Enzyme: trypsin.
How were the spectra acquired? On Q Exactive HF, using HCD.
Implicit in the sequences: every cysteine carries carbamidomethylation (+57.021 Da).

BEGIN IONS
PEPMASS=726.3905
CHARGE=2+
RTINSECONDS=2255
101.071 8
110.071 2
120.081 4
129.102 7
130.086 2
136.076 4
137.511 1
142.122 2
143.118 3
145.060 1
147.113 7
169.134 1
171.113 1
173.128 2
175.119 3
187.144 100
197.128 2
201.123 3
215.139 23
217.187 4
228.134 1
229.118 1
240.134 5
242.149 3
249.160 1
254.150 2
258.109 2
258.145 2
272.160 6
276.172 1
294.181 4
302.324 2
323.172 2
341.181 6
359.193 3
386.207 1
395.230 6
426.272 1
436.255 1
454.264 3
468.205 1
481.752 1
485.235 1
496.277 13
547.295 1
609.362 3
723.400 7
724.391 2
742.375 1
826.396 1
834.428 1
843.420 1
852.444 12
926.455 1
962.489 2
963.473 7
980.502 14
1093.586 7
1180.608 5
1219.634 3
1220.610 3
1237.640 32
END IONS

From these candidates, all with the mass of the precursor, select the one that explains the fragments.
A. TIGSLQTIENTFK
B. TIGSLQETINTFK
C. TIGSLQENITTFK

C. Number of matched b and y ions: 12 for A, 13 for B and 16 for C.

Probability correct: 0.99
Ion assignments: {"y1": 147.113, "y2": 294.181, "y3": 395.230, "y4": 496.277, "y5": 609.362, "y6": 723.400, "y7": 852.444, "y8": 980.502, "y9": 1093.586, "y9(2+)": 547.295, "y10": 1180.608, "y11": 1237.640, "b2": 215.139, "b3": 272.160, "b4": 359.193, "b8": 843.420, "y1-H2O": 129.102, "y1-NH3": 130.086, "y2-H2O": 276.172, "y7-H2O": 834.428, "y8-H2O": 962.489, "y8-NH3": 963.473, "y8-H2O(2+)": 481.752, "y11-H2O": 1219.634, "y11-NH3": 1220.610, "b2-H2O": 197.128, "b3-H2O": 254.150, "b4-H2O": 341.181, "b5-H2O": 454.264, "b8-NH3": 826.396, "a2": 187.144, "int IG-CO": 143.118, "int GS": 145.060, "int IG": 171.113, "int SL-CO": 173.128, "int SL": 201.123, "int NI": 228.134, "int IGS-H2O": 240.134, "int LQ": 242.149, "int QE": 258.109, "int IGS": 258.145, "int LQEN": 485.235, "imm(Q)": 101.071, "imm(F)": 120.081}